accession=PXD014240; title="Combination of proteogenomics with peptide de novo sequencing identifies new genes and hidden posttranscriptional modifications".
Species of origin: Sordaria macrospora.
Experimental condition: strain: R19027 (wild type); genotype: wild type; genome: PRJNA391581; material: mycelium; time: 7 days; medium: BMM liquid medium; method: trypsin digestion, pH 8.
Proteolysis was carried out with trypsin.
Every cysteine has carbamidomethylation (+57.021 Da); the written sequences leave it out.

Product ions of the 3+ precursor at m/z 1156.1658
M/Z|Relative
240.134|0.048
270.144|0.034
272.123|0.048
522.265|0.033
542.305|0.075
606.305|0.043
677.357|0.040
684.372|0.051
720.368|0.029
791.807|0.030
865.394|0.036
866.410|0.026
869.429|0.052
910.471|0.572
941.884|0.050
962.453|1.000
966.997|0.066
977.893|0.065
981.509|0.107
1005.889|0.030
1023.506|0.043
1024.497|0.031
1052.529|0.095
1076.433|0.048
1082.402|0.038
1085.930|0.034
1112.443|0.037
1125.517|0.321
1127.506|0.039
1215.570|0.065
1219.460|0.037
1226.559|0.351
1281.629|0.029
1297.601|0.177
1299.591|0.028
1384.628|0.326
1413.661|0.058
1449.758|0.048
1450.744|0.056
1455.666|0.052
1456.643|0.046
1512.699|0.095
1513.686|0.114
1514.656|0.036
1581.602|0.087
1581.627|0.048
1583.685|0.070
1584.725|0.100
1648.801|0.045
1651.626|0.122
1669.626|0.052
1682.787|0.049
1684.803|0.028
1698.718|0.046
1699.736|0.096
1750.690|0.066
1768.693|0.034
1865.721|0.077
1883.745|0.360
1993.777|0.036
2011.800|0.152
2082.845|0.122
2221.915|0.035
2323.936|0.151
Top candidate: [Carbamyl]-SAANDDAQHEHTFDSVDAGASATYPMQCSALR 30%
Precursor neutral mass: 3465.476 Da
Interpreted peaks:
y5	606.305
y7	865.394
y8	962.453
y9	1125.517
y10	1226.559
y11	1297.601
y12	1384.628
y13	1455.666
y14	1512.699
b10	1082.402
b11	1219.460
b14^2	791.807
b15	1669.626
b16	1768.693
b17	1883.745
b18^2	977.893
b19	2011.800
b20	2082.845
b15-18	1651.626
b16-18	1750.690
b17-18	1865.721
b19-18	1993.777
b21-18^2	1076.433
b22-17^2	1112.443
b23-18	2323.936
b30-17^2	1581.627